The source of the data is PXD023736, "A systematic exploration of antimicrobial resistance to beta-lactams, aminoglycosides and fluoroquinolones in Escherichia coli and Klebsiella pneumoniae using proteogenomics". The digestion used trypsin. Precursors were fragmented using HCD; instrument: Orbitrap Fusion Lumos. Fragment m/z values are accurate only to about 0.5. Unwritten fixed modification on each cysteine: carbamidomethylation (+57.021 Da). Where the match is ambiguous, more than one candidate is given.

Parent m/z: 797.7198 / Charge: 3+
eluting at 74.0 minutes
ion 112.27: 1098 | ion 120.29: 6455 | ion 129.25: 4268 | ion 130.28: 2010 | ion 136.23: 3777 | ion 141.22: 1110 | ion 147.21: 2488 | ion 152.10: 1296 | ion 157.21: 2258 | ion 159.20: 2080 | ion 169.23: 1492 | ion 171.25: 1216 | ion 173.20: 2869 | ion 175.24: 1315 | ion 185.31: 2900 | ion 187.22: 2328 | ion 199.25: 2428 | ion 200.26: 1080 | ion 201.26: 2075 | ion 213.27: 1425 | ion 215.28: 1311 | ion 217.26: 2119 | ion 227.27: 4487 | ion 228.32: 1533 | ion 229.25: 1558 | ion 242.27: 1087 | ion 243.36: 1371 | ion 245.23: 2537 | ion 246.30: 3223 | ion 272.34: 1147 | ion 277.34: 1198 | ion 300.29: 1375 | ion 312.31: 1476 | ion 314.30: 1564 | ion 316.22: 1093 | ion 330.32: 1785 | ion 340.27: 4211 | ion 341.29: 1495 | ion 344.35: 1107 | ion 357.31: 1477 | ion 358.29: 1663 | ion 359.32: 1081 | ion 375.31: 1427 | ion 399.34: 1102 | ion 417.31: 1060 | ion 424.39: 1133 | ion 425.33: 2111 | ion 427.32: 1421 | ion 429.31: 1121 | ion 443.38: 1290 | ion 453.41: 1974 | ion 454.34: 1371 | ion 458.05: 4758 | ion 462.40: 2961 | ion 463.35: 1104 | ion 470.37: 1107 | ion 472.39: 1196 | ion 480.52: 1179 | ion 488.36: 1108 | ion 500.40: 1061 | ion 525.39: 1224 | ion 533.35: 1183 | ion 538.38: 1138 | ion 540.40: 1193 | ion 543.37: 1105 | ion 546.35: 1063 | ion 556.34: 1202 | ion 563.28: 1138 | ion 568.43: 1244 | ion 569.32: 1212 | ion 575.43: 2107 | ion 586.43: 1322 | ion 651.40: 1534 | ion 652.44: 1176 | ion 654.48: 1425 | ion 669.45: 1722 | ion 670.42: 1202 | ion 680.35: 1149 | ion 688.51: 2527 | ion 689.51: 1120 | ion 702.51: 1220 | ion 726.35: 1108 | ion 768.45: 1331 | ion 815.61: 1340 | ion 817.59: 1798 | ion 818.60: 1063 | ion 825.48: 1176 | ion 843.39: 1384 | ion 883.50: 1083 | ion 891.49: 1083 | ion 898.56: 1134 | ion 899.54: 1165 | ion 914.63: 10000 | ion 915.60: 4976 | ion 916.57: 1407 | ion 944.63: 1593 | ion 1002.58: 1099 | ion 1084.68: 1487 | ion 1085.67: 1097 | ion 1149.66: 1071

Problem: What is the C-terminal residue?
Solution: The residue is lysine (K).

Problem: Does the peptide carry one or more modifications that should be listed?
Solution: No.

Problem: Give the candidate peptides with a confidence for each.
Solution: VSGGSYEYFEGMGLPELISEVK
P(correct): 0.99

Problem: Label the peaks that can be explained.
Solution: y1 (147.21) | y2 (246.30) | y3 (375.31) | y4 (462.40) | y5 (575.43) | y6 (688.51) | y7 (817.59) | y8 (914.63) | y8²⁺ (458.05) | y10 (1084.68) | y17²⁺ (1002.58) | b2 (187.22) | b7 (680.35) | b12²⁺ (654.48) | y1-H2O (129.25) | y2-NH3 (229.25) | y3-H2O (357.31) | y3-NH3 (358.29) | b2-H2O (169.23) | b6-H2O (533.35) | b8-H2O (825.48) | a2 (159.20) | imm(F) (120.29) | imm(Y) (136.23) | y4 13C (463.35) | y6 13C (689.51) | y7 13C (818.60) | y8 13C (915.60) | y10 13C (1085.67)

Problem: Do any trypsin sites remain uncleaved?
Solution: Count: 0.

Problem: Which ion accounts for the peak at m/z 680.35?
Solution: At m/z 680.35: b7, corresponding to the first 7 residues (VSGGSYE), charge 1+.